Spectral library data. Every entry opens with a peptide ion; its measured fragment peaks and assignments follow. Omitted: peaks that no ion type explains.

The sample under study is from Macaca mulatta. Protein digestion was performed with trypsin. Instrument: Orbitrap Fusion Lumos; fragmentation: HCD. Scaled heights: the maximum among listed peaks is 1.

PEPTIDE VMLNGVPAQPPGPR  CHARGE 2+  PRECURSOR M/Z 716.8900
175.119; 0.05 = y1
203.121; 0.07 = a2
228.134; 0.02 = internal LN
231.116; 0.09 = b2
245.130; 0.01 = internal ML
271.140; 0.05 = internal NGV
285.158; 0.06 = internal LNG
297.154; 0.02 = internal PAQ
344.199; 0.02 = b3
353.184; 0.01 = y7-NH3++
384.224; 0.01 = internal LNGV
410.229; 0.02 = y8++
487.268; 0.02 = a5
498.241; 0.04 = b5-NH3
506.271; 0.02 = y5-NH3
515.266; 0.04 = b5
523.300; 0.10 = y5
597.312; 0.02 = b6-NH3
722.394; 0.02 = y7
802.414; 0.02 = y8-NH3
819.449; 1.00 = y8
918.517; 0.04 = y9
975.539; 0.10 = y10
1089.578; 0.10 = y11
1202.667; 0.05 = y12
Reliability: confident, 99%